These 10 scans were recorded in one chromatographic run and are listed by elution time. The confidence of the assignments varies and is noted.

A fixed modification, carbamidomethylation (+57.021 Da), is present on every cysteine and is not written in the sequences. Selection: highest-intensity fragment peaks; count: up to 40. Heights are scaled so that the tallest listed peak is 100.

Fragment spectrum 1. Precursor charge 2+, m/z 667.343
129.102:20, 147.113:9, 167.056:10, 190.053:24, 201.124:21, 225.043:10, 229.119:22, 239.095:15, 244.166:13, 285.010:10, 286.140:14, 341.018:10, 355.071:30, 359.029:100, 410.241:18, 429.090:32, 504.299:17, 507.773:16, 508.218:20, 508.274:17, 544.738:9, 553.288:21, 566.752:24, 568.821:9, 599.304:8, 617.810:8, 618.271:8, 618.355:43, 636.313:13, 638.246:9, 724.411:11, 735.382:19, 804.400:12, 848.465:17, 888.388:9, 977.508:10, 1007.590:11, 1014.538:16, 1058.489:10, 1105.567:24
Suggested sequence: VEGAEIVKPS[Phospho]PK
Reliability: very high, 98%
Modified residues: phosphorylation on S10
Chemical formula: C56H97N14O21P
Stretches of unproven order: P9-S10
Fragment ions:
y1-18 129.102
y1 147.113
a2 201.124
b2 229.119
y2 244.166
b3 286.140
y4-98 410.241
y10-98^2 504.299
y4 508.218
y10^2 553.288
y11-98^2 568.821
b6 599.304
y11^2 617.810
precursor-98^2 618.355
y5 636.313
y6 735.382
y7 848.465
y8 977.508
y10-98 1007.590
y10 1105.567

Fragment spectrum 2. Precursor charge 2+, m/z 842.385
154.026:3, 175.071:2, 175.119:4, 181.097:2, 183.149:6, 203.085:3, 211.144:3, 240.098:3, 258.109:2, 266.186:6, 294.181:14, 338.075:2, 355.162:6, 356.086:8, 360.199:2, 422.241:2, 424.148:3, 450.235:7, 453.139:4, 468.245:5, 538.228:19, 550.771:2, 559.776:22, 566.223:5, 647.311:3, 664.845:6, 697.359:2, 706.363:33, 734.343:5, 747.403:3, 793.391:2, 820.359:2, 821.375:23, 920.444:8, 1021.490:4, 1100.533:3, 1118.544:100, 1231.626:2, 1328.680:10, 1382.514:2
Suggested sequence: SST[Phospho]PLPTVSSSAENAR
Reliability: high, 95%
Modified residues: phosphorylation on T3
Chemical formula: C65H111N20O30P
Stretches of unproven order: S11-E13, N14-A15
Fragment ions:
b2 175.071
y1 175.119
int. PL-28 183.149
int. PL 211.144
b3-98 258.109
b3-18 338.075
b4-98 355.162
b3 356.086
y3 360.199
b4 453.139
b5-98 468.245
a5 538.228
y11-18^2 550.771
y11^2 559.776
b5 566.223
y6 647.311
y13^2 664.845
y14-98^2 706.363
y7 734.343
precursor-98^2 793.391
y8 821.375
y9 920.444
y10 1021.490
y11-18 1100.533
y11 1118.544
y12 1231.626
y13 1328.680

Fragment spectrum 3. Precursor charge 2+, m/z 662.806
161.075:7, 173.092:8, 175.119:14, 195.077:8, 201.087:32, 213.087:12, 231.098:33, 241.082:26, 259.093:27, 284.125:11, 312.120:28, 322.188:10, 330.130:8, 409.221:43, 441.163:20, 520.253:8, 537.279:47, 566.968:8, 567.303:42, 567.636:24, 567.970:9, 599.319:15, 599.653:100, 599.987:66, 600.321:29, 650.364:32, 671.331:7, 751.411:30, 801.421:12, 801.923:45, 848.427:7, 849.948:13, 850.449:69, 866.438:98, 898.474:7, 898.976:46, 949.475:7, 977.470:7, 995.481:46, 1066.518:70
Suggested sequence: EEAES[Formyl]TLQSFR
Reliability: high, 90%
Modified residues: formylation on S5
Chemical formula: C55H85N15O23
Stretches of unproven order: none
Fragment ions:
int. EA-28 173.092
y1 175.119
int. EA 201.087
a2 231.098
b2-18 241.082
b2 259.093
b3-18 312.120
y2 322.188
b3 330.130
y3 409.221
b4-18 441.163
y4-17 520.253
y4 537.279
y5 650.364
y6 751.411
y7-18 848.427
y7 866.438
y8-18 977.470
y8 995.481
y9 1066.518

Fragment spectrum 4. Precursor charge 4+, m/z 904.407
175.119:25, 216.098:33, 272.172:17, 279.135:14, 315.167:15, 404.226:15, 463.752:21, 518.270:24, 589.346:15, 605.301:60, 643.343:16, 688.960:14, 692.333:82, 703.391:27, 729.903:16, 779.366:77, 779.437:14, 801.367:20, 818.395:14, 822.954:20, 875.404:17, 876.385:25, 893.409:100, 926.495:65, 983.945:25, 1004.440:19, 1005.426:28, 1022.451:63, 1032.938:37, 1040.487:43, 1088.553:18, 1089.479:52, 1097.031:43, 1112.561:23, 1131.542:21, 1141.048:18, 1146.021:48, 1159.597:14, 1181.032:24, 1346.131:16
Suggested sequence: GVS[Phospho]IHLNPQEDSCNHPQALLSSQENSSSNSAAR
Reliability: high, 85%
Alternative assignments: none of these (very low, 15%)
Modified residues: phosphorylation on S3
Chemical formula: C142H229N48O59PS
Stretches of unproven order: G1-N7, P8-A18, S21-Q23, S30-A32
Fragment ions:
y1 175.119
int. SQ 216.098
y4 404.226
y5 518.270
b6-98 589.346
y6 605.301
b18^3 688.960
y7 692.333
b7-98 703.391
y8 779.366
b7 801.367
y9-18 875.404
y9-17 876.385
y9 893.409
b18-98^2 983.945
y10-18 1004.440
y10-17 1005.426
y10 1022.451
b18^2 1032.938
b19-98^2 1040.487
b19^2 1089.479
b20-98^2 1097.031
b20^2 1146.021
b21-17^2 1181.032

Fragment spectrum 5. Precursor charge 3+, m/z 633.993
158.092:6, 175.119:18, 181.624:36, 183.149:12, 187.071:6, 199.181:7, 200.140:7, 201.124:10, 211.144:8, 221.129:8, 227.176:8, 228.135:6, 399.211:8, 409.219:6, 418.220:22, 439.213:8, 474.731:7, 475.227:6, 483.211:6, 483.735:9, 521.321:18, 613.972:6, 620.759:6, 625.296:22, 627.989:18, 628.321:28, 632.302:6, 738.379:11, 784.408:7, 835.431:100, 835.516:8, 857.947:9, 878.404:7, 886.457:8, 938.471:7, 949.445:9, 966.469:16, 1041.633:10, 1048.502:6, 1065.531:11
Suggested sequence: QGFGELLQAVPLTDSFR plus a sodium ion in place of a proton (+21.982 Da), site not determined
Reliability: high, 90%
Fragment ions:
a2 158.092
y1 175.119
int. PL-28 183.149
int. LL-28 199.181
int. PL 211.144
int. LL 227.176
y3 409.219
y7^2 418.220
y5 625.296
precursor-18^3 627.989
precursor-17^3 628.321
y6 738.379
y14^2 784.408
y7 835.431
y15^2 857.947
b8-17 878.404
y16^2 886.457
a9 938.471
b9-17 949.445
b9 966.469
b10-17 1048.502
b10 1065.531

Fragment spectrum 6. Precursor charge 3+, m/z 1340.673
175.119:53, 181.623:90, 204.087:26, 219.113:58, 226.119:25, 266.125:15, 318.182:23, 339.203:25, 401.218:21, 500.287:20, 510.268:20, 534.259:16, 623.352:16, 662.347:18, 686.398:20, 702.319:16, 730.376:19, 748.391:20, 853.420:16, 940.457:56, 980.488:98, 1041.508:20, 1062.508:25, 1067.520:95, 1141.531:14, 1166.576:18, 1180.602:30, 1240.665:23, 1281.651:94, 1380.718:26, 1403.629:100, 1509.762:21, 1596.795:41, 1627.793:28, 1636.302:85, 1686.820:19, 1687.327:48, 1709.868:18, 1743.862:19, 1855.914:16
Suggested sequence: FAVESLTPSSLSLMHSPPDAQNLSEVTLSPMEISTFR isolated at M+1
Reliability: high, 90%
Modified residues: none
Chemical formula: C176H280N44O59S2
Stretches of unproven order: F1-A2, E4-S5, P8-S16, P17-N22, P30-E32, S34-F36
Fragment ions:
y1 175.119
b2 219.113
b3 318.182
y4 510.268
b5 534.259
y5 623.352
b7-18 730.376
b7 748.391
y8 980.488
y9 1067.520
y21^2 1166.576
y10 1180.602
y11 1281.651
y12 1380.718
y13 1509.762
y14 1596.795
y30-17^2 1627.793
y30^2 1636.302
y31^2 1686.820
y31^2 isotope 1687.327
y15 1709.868

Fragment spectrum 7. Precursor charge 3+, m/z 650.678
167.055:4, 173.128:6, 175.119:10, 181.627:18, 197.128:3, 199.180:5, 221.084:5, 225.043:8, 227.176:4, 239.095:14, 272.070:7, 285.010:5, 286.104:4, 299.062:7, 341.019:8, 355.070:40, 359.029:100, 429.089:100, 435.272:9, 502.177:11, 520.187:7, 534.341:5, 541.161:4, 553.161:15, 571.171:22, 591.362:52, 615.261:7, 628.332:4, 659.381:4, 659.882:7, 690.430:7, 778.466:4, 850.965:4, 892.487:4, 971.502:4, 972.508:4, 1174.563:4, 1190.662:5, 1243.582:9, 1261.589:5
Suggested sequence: CQ[Ammonia-loss]FTLKPISDSVGVFLR
Reliability: moderate, 75%
Alternative assignments: none of these (very low, 25%)
Fragment ions:
y1 175.119
b2 272.070
y3 435.272
b4-18 502.177
b4 520.187
y4 534.341
y5 591.362
b5-18 615.261
y12^2 659.381
y6 690.430
y8 892.487
b8 971.502
b8 isotope 972.508

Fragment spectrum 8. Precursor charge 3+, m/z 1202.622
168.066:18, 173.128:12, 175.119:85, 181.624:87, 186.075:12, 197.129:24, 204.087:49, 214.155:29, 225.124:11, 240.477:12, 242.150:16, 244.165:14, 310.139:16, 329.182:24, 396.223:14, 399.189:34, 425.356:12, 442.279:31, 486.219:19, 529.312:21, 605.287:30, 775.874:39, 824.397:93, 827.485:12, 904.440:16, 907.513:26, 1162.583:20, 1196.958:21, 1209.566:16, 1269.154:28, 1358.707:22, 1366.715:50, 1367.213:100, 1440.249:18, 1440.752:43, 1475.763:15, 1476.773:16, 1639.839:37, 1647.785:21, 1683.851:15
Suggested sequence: QLSPTEAFPVLVGDMDN[Deamidated]SGSLNAQIIHQLSPGLR
Reliability: low, 40%
Alternative assignments: QLSPTEAFPVLVGDMDNSGSLN[Deamidated]AQIIHQLSPGLR (very low, 35%); none of these (very low, 25%)
Fragment ions, taking the likeliest candidate:
y1 175.119
a2 214.155
b2-17 225.124
b2 242.150
b3 329.182
int. PTEA 399.189
y4 442.279
y5 529.312
y8 907.513
y22^2 1162.583
y26^2 1366.715
y26^2 isotope 1367.213
y27^2 1440.249
y27^2 isotope 1440.752
y28^2 1475.763

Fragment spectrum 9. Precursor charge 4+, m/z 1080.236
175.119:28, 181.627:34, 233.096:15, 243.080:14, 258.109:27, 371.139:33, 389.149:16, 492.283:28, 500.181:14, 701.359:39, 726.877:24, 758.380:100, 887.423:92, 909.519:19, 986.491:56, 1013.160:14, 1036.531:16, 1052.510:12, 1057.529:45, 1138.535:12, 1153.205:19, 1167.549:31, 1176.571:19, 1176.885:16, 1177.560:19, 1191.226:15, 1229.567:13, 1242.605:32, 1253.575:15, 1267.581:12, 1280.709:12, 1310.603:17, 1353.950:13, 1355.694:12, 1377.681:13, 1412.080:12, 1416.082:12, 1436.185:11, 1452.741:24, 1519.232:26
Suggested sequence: EMQENDASMQNVVFDYLHATAFQGTPLGQAVEGPSENVR, carrying a calcium ion in place of two protons (+37.947 Da) at an undetermined site
Reliability: low, 40%
Alternative assignments: none of these (low, 60%)
Fragment ions:
y1 175.119
a2 233.096
b2-18 243.080
int. QE 258.109
b3-18 371.139
b3 389.149
b4-18 500.181
y6 701.359
y14^2 726.877
y7 758.380
y8 887.423
y9 986.491
y10 1057.529
y31^3 1138.535
y32^3 1167.549
y33^3 1191.226
y34^3 1229.567
y12 1242.605
y35^3 1267.581
y36^3 1310.603
y13 1355.694
y14 1452.741

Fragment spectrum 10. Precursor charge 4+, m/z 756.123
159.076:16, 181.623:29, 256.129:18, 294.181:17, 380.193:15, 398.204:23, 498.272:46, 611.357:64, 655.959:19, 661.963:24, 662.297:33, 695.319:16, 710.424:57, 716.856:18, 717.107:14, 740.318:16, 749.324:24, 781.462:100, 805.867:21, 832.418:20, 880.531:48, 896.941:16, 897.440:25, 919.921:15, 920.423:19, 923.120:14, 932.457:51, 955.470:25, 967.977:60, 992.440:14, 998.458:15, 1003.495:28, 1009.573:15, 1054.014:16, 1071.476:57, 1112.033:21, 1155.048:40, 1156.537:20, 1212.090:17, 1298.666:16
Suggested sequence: TGPAATTLSDTAAAETLIDSSEVAVIGFFK, carrying a calcium ion in place of two protons (+37.947 Da) at an undetermined site
Reliability: high, 90%
Fragment ions:
b2 159.076
b3 256.129
y2 294.181
b5-18 380.193
b5 398.204
y4 498.272
y5 611.357
y6 710.424
y7 781.462
y8 880.531
y16^2 896.941
b10-18 897.440
y17^2 932.457
y18^2 967.977
y19^2 1003.495
y9 1009.573
y20^2 1054.014
y22^2 1155.048
y12 1298.666

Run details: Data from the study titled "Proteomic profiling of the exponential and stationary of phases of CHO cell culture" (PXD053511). The sample derives from Cricetulus griseus. Experimental condition: strain: CHO-K1GS (non-antibody producing); material: cell pellet; medium: CD FortiCHO with 4 mM L-glutamine; treatment: cycloheximide before harvest; dose: 100 µg/ml for 5 min; time: 96 h (exponential phase). Enzymatic digestion was performed using trypsin. Which instrument and fragmentation? Orbitrap Eclipse and HCD.